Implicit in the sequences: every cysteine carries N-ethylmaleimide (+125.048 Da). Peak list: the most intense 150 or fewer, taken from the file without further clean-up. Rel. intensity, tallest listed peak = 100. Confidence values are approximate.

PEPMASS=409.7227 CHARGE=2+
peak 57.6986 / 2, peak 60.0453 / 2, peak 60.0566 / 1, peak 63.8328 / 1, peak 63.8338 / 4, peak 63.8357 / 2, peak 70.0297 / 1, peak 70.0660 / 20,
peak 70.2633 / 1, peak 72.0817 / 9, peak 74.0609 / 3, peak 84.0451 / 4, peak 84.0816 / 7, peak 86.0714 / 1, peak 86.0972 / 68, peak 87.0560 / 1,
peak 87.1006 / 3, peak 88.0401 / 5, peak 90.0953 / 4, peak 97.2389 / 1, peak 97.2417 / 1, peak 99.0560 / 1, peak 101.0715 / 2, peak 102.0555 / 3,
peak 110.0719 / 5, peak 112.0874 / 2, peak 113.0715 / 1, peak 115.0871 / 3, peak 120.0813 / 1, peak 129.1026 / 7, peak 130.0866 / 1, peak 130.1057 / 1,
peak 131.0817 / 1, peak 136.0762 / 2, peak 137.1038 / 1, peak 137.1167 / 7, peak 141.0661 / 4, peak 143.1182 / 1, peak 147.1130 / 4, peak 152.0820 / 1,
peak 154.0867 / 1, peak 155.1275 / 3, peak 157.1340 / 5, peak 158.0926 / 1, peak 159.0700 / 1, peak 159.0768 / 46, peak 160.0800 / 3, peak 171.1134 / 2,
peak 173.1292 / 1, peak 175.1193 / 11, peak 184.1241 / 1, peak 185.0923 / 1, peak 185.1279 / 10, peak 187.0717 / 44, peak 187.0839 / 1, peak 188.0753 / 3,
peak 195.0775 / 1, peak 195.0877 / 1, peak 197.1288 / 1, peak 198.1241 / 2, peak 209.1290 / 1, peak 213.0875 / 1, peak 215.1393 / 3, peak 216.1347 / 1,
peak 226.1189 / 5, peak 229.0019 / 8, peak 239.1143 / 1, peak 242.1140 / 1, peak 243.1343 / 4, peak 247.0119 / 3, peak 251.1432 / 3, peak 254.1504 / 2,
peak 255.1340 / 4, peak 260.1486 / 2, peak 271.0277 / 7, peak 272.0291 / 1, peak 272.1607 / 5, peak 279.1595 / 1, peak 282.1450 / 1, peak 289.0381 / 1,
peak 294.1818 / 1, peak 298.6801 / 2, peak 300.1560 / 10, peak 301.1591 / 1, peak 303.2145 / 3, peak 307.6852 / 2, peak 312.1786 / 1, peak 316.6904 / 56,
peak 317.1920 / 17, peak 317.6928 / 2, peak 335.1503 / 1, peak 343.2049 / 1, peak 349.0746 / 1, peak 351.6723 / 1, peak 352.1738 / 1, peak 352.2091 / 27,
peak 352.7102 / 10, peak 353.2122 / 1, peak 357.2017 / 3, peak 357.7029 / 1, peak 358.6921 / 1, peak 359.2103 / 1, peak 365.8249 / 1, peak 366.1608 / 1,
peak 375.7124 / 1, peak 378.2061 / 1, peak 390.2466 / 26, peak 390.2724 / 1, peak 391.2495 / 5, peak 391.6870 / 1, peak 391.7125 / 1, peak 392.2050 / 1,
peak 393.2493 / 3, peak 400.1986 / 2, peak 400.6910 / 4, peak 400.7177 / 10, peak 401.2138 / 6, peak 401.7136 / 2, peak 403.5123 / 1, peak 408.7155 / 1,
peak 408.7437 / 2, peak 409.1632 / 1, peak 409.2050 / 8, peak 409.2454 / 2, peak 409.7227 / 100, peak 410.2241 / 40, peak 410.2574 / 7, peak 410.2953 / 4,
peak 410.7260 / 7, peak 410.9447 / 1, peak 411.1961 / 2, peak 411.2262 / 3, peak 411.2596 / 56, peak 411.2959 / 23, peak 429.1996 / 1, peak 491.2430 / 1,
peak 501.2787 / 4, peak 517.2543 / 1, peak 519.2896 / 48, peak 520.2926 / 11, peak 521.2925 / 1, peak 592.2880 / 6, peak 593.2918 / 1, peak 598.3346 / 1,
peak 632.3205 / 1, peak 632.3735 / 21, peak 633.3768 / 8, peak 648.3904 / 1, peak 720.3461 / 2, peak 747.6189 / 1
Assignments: 175.1193 = y1, 303.2145 = y2, 390.2466 = y3, 519.2896 = y4, 260.1486 = y4++, 632.3735 = y5, 316.6904 = y5++, 352.2091 = y6++, 187.0717 = b2, 300.1560 = b3, 429.1996 = b4, 158.0926 = y1-NH3, 501.2787 = y4-H2O, 251.1432 = y4-H2O++, 307.6852 = y5-H2O++, 343.2049 = y6-H2O++, 282.1450 = b3-H2O, 88.0401 = a1, 159.0768 = a2, 272.1607 = a3, 400.7177 = precursor-H2O++, 401.2138 = precursor-NH3++, 409.7227 = precursor++, 157.1340 = int(AL-CO), 185.1279 = int(AL), 198.1241 = int(SK-H2O), 215.1393 = int(LE-CO), 216.1347 = int(SK), 243.1343 = int(LE), 60.0453 = immonium S, 84.0451 = immonium E-H2O, 84.0816 = immonium K-NH3, 86.0972 = immonium L/I, 102.0555 = immonium E, 112.0874 = immonium R-NH3, 87.1006 = immonium L/I M+1, 160.0800 = a2 M+1, 188.0753 = b2 M+1, 301.1591 = b3 M+1, 317.1920 = y5++ M+1, 317.6928 = y5++ M+2, 352.7102 = y6++ M+1, 353.2122 = y6++ M+2, 391.2495 = y3 M+1, 401.7136 = precursor-NH3++ M+1, 410.2241 = precursor++ M+1, 410.7260 = precursor++ M+2, 411.2262 = precursor++ M+3, 520.2926 = y4 M+1, 521.2925 = y4 M+2, 633.3768 = y5 M+1
Rank 1: DALESKR
Match confidence: confident
Alternative assignments: none close
Modified residues: none
Molecular formula: C33H59N11O13
Monoisotopic mass: 817.4294 Da
Precursor error: +1.8 ppm
Matched intensity: 69%
Cleavages seen: 6 of 6
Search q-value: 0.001
Protein: Signal recognition particle receptor subunit alpha homolog (SrpRalpha, Q9U5L1)
Location: 385-391
Species: Drosophila melanogaster
Observed mass: 817.431 Da

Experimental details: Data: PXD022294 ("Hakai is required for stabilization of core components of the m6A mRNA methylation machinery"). Species sampled: Drosophila melanogaster. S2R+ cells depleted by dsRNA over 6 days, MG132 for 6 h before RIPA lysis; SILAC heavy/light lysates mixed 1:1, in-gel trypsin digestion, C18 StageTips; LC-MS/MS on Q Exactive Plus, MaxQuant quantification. The sample: strain: S2R+; material: cells; silac mix: Hakai knockdown (heavy) vs lacZ control knockdown (light), forward. Proteins were digested with trypsin. Tandem mass spectra were obtained on Q Exactive Plus by means of HCD fragmentation.